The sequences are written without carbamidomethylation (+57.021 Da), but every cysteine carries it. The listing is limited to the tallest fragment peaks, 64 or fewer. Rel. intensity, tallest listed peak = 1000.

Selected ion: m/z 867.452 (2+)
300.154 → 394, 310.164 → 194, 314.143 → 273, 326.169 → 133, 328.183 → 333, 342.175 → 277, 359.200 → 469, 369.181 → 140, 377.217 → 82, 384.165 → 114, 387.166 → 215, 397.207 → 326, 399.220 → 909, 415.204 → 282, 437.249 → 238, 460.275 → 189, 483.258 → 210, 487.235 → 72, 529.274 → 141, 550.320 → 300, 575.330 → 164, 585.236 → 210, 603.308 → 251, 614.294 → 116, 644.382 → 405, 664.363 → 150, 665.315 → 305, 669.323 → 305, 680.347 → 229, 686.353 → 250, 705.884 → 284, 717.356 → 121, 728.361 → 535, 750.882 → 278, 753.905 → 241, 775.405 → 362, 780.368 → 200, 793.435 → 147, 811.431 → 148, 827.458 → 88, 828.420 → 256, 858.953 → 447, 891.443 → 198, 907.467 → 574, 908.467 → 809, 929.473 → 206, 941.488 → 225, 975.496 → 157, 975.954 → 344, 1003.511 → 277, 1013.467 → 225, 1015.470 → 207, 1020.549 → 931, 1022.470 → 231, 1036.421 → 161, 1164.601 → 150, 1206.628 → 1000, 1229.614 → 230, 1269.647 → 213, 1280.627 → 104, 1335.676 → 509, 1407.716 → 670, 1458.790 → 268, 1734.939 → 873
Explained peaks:
  437.249 y3
  793.435 y6
  907.467 y7
  1020.549 y8
  1206.628 y9
  1335.676 y10
  328.183 b3
  399.220 b4
  941.488 b8
  775.405 y6-H2O
  1003.511 y8-NH3
  1280.627 b11-NH3
  300.154 internal VAE
  387.166 internal AEW
Peptide candidates:
#1 DIVAEWINENIYVR (prob. 99%)
Modified residues: none
Calculated mass: 1732.8784 Da
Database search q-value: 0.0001
Order taken from the database: D1-V3, E9-I11, Y12-R14

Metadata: Species sampled: Flavobacterium johnsoniae. Digestion enzyme: trypsin. Mass spectrometer used: timsTOF Pro.